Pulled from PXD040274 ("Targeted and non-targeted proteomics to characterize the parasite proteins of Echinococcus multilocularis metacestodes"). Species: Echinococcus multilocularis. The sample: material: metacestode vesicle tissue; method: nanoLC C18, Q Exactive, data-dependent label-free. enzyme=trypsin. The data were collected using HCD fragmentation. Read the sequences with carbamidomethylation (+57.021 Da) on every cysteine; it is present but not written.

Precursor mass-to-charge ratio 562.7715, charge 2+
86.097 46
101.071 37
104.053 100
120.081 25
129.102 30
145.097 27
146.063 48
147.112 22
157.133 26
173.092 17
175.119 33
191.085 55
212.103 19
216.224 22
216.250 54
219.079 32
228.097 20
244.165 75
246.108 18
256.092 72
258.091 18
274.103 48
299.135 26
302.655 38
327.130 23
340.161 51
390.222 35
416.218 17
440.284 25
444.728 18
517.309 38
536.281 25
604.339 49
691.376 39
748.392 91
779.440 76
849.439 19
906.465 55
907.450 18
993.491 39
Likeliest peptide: MSGTGSSGATIR 0.99
PTMs: none
Explained intensity: 48%
Backbone bonds with an ion: 8 of 11
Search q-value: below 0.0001
Protein: phosphoglucomutase (alpha-D-glucose-1,6-bisphosphate-dependent) (EmuJ_000943900, A0A068YB15)
Organism: Echinococcus multilocularis
Neutral mass: 1123.528 Da
Stretches of unproven order: G8-I11
Annotation: 86.097 immonium L/I, 104.053 immonium M, 145.097 int. AT-CO, 173.092 int. AT, 175.119 y1+, 191.085 a2+, 219.079 b2+, 228.097 int. SGT-H2O, 246.108 int. SGT, 258.091 b3-H2O+, 416.218 y9-H2O++, 444.728 y10-H2O++, 517.309 y5+, 604.339 y6+, 691.376 y7+, 748.392 y8+, 849.439 y9+, 906.465 y10+, 993.491 y11+